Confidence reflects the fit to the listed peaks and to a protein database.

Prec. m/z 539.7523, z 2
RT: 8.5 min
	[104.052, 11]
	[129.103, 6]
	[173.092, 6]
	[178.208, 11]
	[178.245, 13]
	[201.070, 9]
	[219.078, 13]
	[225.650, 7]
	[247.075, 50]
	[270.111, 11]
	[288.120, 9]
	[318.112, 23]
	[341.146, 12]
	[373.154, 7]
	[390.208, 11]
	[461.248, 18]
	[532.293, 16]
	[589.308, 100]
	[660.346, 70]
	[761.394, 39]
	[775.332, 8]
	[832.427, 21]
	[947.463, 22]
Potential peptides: {"MDATAGAAASGR": "confident"}
PTMs: none
Elemental formula: C41H71N15O17S
Theoretical neutral mass: 1077.4873 Da
Error: +2.5 ppm
Share of listed intensity explained: 85%
Bonds covered: 8 of 11
From protein: Uncharacterized protein (I4F81_005154, A0ACC3BY12)
Observed mass: 1077.490 Da
Residues the ladder does not order: A9-R12
Annotation: 589.308 -> y7 | 660.346 -> y8 | 247.075 -> b2 | 761.394 -> y9 | 318.112 -> b3 | 947.463 -> y11 | 832.427 -> y10 | 461.248 -> y5 | 532.293 -> y6 | 219.078 -> a2 | 390.208 -> y4 | 104.052 -> imm(M) | 270.111 -> int(DAT-H2O) | 288.120 -> int(DAT) | 173.092 -> int(AT)

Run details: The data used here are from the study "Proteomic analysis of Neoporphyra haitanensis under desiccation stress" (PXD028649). The analysed material came from Pyropia haitanensis. Sample conditions: material: thalli; treatment: desiccation to 5% relative water content. Protein cleavage by trypsin. The instrument was Orbitrap Fusion Lumos, and the fragmentation method was HCD.